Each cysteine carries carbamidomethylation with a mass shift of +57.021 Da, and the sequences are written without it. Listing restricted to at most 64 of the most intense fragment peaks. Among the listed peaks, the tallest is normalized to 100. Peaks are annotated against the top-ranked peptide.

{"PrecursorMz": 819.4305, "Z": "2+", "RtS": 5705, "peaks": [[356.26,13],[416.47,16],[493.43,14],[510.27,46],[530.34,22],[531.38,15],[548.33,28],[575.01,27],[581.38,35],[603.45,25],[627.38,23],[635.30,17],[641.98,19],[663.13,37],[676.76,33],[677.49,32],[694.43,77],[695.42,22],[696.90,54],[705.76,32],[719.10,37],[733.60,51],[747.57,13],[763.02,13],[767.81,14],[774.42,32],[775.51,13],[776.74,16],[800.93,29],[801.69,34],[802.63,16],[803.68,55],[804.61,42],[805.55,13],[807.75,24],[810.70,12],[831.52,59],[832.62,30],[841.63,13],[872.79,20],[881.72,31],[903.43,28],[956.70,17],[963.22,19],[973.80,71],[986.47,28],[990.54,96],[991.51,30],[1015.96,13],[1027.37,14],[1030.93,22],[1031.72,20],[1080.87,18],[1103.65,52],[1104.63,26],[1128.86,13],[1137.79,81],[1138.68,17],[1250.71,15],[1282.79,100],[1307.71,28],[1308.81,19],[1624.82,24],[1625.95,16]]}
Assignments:
627.38: y5
841.63: y7
956.70: y8
1282.79: y11
641.98: y11 2+
705.76: y12 2+
763.02: y13 2+
356.26: b3
810.70: precursor-H2O 2+
Candidate: INQPDNDTILMVVR[+10.0083] [low, 45%] or other [low, 55%]
Observed mass: 1636.846 Da

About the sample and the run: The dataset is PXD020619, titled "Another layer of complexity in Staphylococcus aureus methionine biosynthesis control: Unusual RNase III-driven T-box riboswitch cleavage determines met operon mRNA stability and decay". The analysed material came from Staphylococcus aureus subsp. aureus str. Newman. Digestion: trypsin. Ions fragmented via CID. MS2 resolution: low (0.5 m/z tolerance).